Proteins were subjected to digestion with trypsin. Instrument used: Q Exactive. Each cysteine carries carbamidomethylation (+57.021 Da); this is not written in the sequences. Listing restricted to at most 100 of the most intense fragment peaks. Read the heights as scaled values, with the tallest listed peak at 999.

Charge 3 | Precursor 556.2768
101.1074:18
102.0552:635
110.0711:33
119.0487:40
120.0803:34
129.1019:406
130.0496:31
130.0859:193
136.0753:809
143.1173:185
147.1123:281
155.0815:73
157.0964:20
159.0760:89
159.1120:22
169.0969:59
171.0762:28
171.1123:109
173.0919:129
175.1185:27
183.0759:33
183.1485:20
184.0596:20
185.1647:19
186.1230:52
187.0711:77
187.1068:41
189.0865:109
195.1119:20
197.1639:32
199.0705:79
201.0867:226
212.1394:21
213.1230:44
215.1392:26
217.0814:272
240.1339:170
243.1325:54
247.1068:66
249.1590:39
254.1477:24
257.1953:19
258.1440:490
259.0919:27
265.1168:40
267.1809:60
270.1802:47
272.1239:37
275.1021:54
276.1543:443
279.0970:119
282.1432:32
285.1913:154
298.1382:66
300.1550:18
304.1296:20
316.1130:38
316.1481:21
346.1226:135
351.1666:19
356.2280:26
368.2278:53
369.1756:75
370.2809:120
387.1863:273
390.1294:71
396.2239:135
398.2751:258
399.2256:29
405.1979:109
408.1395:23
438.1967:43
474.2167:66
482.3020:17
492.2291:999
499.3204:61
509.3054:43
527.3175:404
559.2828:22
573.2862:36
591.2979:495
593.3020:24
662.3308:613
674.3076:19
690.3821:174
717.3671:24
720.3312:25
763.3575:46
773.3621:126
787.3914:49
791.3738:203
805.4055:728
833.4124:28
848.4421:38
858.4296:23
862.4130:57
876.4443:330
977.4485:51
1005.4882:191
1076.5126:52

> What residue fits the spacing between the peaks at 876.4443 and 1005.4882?
The spacing comes out at 129.0439. That corresponds to glutamate (E), residue mass 129.0426.

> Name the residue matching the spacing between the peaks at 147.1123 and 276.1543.
The observed gap, 129.0420, agrees with the residue mass of glutamate (E), 129.0426.

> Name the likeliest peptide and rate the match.
KGVIEYDAEAVSEEK
Estimated confidence: 99%

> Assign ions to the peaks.
147.1123: y(1), 276.1543: y(2), 405.1979: y(3), 492.2291: y(4), 591.2979: y(5), 662.3308: y(6), 791.3738: y(7), 862.4130: y(8), 977.4485: y(9), 186.1230: b(2), 285.1913: b(3), 398.2751: b(4), 527.3175: b(5), 690.3821: b(6), 805.4055: b(7), 876.4443: b(8), 1005.4882: b(9), 1076.5126: b(10), 129.1019: y(1)-H2O, 130.0859: y(1)-NH3, 258.1440: y(2)-H2O, 387.1863: y(3)-H2O, 474.2167: y(4)-H2O, 573.2862: y(5)-H2O, 773.3621: y(7)-H2O, 169.0969: b(2)-NH3, 267.1809: b(3)-H2O, 509.3054: b(5)-H2O, 787.3914: b(7)-H2O, 858.4296: b(8)-H2O, 101.1074: a(1), 257.1953: a(3), 370.2809: a(4), 499.3204: a(5), 143.1173: int(AV-CO), 157.0964: int(GV), 159.0760: int(DA-CO), 159.1120: int(VS-CO), 171.1123: int(AV), 173.0919: int(AE-CO), 183.0759: int(AE-H2O), 187.0711: int(DA), 187.1068: int(VS), 189.0865: int(SE-CO), 199.0705: int(SE-H2O), 201.0867: int(AE), 215.1392: int(IE-CO), 217.0814: int(SE), 243.1325: int(IE), 259.0919: int(EE), 270.1802: int(GVI), 272.1239: int(AEA), 279.0970: int(YD), 282.1432: int(EAV-H2O), 298.1382: int(VSE-H2O), 300.1550: int(EAV), 316.1130: int(DAE), 316.1481: int(VSE), 346.1226: int(SEE), 390.1294: int(EYD-H2O), 399.2256: int(GVIE), 408.1395: int(EYD), 102.0552: E immonium, 136.0753: Y immonium

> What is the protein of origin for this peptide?
Probable transcriptional regulatory protein HMPREF9195_01313 (HMPREF9195_01313, A0AA87TEU5, Treponema medium), residues 137 to 151.

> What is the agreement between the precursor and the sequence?
m/z (calc) = 556.2772; error = -0.7 ppm.